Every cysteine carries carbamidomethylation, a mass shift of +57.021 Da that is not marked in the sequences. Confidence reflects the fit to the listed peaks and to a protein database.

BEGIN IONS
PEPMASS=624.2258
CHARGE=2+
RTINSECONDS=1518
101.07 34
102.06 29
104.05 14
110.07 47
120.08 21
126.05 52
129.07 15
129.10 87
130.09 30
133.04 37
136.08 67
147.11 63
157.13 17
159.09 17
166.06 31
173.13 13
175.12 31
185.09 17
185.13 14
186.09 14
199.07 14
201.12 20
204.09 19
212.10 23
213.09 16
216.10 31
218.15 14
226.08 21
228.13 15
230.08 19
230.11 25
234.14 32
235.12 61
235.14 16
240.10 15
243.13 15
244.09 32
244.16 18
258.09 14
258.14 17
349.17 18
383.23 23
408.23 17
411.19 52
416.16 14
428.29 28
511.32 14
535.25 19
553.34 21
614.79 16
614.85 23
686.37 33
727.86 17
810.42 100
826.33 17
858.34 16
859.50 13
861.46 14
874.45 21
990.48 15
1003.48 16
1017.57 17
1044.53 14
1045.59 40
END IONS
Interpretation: NDCCYWDSK (secure, 99%)
Calculated monoisotopic mass: 1246.4383 Da
Precursor error: -1.0 ppm
Source protein: Uncharacterized protein LOC116303469 (LOC116303469, A0A6P8IRK1)
Residues whose order the peaks leave open: N1-D2, C4-Y5
Assignments: y1 147.11; y2 234.14; y3 349.17; y4 535.25; y6 858.34; b2 230.08; y1-H2O 129.10; y1-NH3 130.09; C(cam) immonium 133.04; Y immonium 136.08; W immonium 159.09

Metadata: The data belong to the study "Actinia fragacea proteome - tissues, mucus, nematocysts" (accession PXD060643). Source species: Actinia fragacea. Sample conditions: extract: SDT buffer protein extract, trypsin digest. Cleaved with trypsin. Note that the data were acquired on Q Exactive HF with HCD fragmentation.